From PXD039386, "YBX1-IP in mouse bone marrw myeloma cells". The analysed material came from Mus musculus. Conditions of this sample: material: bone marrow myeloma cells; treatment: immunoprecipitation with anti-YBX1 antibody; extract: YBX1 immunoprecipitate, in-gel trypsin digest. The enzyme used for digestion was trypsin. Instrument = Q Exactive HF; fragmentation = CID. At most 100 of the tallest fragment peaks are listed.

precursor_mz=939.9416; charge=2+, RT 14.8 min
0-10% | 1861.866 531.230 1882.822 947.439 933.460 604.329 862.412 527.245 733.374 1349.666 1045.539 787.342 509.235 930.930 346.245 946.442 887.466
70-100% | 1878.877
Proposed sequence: (cam)-IAEC(cam)SSQLAEEEEKAK (long shot)
Explained peaks: 346.245 (y3), 531.230 (b4), 604.329 (y5), 733.374 (y6), 862.412 (y7), 930.930 (p-H2O++), 933.460 (y8), 946.442 (b8), 1878.877 (p)